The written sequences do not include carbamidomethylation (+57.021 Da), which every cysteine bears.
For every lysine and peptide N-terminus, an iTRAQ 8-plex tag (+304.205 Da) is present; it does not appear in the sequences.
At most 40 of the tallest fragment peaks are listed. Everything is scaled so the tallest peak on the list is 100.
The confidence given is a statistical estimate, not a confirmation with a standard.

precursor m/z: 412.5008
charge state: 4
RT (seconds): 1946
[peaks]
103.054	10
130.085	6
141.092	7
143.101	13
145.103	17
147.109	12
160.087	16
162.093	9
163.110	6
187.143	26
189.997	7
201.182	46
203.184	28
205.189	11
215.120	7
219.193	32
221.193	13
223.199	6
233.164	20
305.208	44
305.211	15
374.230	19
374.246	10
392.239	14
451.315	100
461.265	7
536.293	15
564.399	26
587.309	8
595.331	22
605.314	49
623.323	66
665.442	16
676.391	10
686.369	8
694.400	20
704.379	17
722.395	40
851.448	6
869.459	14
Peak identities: y1 +K at 451.315, y2 +L at 564.399, y3 +T at 665.442, b1 +S at 392.239, b3 +SG at 536.293, b4 +S at 623.323, b5 +V at 722.395, b6 +F at 869.459, b2-H2O at 461.265, b4-H2O at 605.314, b5-H2O at 704.379, b6-H2O at 851.448, a4 at 595.331, a5 at 694.400, whole tag at 305.211
What it could be:
  SSGSVFITLK (confident, 99%)
Chemical formula: C61[13C]14H127N17[15N]2O21; Calculated monoisotopic mass: 1645.9864 Da; Precursor error: -7.5 ppm; Explained intensity: 52%; Bonds covered: 8 of 9; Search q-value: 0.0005; Taxon: Mus musculus; Residues whose order the peaks leave open: S2-G3

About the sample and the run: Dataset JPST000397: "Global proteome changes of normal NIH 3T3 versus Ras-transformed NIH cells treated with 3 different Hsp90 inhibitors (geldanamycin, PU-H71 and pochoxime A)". The biological source of the sample is Mus musculus. Protease used: trypsin. For these measurements the instrument was TripleTOF 5600.